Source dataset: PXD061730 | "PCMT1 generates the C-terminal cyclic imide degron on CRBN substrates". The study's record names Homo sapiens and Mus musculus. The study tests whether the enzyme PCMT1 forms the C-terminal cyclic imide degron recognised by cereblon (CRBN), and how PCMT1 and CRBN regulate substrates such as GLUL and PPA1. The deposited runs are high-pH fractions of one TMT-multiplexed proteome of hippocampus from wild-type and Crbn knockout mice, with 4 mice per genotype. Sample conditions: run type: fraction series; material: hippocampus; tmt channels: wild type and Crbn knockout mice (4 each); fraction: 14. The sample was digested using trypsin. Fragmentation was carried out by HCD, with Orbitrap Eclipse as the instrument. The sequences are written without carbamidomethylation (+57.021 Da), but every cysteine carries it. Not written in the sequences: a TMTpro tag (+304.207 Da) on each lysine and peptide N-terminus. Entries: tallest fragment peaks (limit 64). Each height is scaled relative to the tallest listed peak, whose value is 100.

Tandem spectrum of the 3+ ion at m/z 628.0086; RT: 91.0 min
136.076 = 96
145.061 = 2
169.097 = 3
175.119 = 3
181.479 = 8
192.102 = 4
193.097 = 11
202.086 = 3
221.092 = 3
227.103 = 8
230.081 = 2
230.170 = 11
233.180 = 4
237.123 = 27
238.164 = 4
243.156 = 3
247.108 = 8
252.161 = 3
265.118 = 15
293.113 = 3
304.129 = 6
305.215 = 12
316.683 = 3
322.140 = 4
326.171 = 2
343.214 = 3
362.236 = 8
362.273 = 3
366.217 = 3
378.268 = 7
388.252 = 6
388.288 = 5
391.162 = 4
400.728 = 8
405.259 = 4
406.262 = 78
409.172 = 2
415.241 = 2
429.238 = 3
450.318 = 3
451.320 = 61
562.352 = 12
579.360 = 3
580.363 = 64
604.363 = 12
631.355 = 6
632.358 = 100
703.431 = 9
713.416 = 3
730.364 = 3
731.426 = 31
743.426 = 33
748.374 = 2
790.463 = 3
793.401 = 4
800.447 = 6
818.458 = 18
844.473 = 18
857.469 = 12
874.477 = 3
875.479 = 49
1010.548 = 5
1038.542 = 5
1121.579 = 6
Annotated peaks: 136.08 is imm. Y; 145.06 is internal SG; 193.10 is internal GY-28; 221.09 is internal GY; 227.10 is internal PE; 237.12 is internal YT-28; 247.11 is internal YT-18; 265.12 is internal YT; 293.11 is internal YE; 304.13 is internal GYT-18; 305.22 is whole tag; 322.14 is internal GYT; 326.17 is internal PEV; 378.27 is a1; 406.26 is b1; 409.17 is internal SGYT; 451.32 is y1; 562.35 is y2-18; 580.36 is y2; 604.36 is a3; 632.36 is b3; 703.43 is a4; 713.42 is b4-18; 730.36 is y10-17^2; 731.43 is b4; 743.43 is y3; 790.46 is a5; 800.45 is b5-18; 818.46 is b5; 844.47 is y4; 857.47 is b6-18; 875.48 is b6; 1010.55 is a7; 1038.54 is b7; 1121.58 is b8-18
Interpretation: TPEVSGYTYEK (99%)
PTMs: only the fixed ones; Elemental formula: C73[13C]14H134N14[15N]4O27; Monoisotopic mass: 1881.0017 Da; Mass error: +1.2 ppm; Explained intensity: 86%; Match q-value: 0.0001; Source protein: Microtubule-associated protein 1B (Map1b, P14873); Position in protein: 1962-1972; Species: Mus musculus